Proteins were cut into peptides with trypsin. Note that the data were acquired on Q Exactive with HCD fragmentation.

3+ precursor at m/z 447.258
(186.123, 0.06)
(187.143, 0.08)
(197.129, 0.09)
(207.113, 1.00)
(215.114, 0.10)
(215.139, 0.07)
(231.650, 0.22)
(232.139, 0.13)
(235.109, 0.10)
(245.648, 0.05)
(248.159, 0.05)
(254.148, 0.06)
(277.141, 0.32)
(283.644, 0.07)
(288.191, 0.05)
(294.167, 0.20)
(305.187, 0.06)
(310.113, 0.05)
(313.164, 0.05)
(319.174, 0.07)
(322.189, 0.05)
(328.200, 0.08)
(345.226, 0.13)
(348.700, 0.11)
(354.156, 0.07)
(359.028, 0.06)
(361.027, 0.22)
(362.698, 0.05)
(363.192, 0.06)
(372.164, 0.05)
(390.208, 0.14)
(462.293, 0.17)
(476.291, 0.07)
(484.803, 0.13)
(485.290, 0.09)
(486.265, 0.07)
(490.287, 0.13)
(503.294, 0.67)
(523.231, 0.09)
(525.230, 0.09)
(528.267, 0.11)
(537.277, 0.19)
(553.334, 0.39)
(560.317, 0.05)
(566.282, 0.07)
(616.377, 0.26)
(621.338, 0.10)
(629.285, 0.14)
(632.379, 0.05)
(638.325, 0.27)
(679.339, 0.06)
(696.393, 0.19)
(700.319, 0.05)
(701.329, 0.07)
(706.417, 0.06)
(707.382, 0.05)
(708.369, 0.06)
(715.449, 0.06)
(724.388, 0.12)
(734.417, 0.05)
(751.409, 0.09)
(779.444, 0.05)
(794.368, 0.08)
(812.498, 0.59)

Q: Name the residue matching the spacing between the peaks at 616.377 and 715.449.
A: Measured gap 99.072 versus residue mass 99.068: a match to valine (V).

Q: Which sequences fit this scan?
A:
1) SFHRPVIGTLGR 99%

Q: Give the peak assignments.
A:
- y2, 232.139
- y3, 345.226
- y5, 503.294
- y6, 616.377
- y7, 715.449
- y8, 812.498
- y9^2, 484.803
- y10^2, 553.334
- b2, 235.109
- b3, 372.164
- b4, 528.267
- b5^2, 313.164
- b6, 724.388
- b6^2, 362.698
- y2-NH3, 215.114
- y3-NH3, 328.200
- y5-NH3, 486.265
- y9-NH3^2, 476.291
- b3-H2O, 354.156
- a2, 207.113
- a6, 696.393
- internal TL-CO, 187.143
- internal PV, 197.129
- internal TL, 215.139
- internal HR, 294.167
- internal HRPV, 490.287

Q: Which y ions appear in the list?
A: y2, y3, y5, y6, y7, y8, y9 and y10.

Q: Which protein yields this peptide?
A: Glycerol-3-phosphate acyl transferase (LMXM_03_0080, E9AJP3), residues 58 to 69.

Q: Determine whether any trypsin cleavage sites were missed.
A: It has none.

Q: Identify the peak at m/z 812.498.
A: The ion y8 accounts for m/z 812.498: the last 8 residues (PVIGTLGR), charge 1+.